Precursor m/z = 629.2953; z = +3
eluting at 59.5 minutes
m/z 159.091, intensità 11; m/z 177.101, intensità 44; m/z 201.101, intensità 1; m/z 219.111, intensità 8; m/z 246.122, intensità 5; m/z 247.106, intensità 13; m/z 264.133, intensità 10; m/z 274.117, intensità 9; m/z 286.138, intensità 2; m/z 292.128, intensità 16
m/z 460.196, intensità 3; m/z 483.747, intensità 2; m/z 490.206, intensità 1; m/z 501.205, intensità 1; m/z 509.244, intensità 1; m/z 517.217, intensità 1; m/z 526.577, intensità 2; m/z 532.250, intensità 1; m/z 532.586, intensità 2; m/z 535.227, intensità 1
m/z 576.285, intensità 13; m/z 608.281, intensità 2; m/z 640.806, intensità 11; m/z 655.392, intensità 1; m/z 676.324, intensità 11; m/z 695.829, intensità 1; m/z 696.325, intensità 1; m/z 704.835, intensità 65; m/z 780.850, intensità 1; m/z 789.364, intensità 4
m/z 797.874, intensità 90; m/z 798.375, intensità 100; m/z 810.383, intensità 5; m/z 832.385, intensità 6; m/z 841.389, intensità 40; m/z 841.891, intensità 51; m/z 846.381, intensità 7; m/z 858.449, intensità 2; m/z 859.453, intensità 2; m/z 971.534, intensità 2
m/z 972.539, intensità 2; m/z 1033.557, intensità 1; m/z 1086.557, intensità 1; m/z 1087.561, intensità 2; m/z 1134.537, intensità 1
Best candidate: (cam)-FSWGAEGQRPGFGYGGR [0.80]
Interpreted peaks:
* 159.091 = immonium W
* 177.101 = a1
* 264.133 = a2
* 274.117 = b2-H2O
* 292.128 = b2
* 460.196 = b3-H2O
* 483.747 = y9^2
* 509.244 = y5
* 517.217 = b4-H2O
* 532.250 = y15^3
* 532.586 = y15^3+i
* 535.227 = b4
* 576.285 = y11^2
* 640.806 = y12^2
* 676.324 = y13^2
* 695.829 = y14-H2O^2
* 696.325 = y14-NH3^2
* 704.835 = y14^2
* 789.364 = y15-NH3^2
* 797.874 = y15^2
* 798.375 = y15^2+i
* 810.383 = y8
* 832.385 = y16-H2O^2
* 841.389 = y16^2
* 841.891 = y16^2+i
* 1134.537 = y11-NH3

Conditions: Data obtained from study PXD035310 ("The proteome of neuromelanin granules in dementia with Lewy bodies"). Species of origin: Homo sapiens. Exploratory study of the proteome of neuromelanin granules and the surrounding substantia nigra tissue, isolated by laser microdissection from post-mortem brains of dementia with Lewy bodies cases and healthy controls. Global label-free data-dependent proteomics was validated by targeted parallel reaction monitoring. Protein cleavage by trypsin. Which instrument and fragmentation? Orbitrap Fusion Lumos and HCD.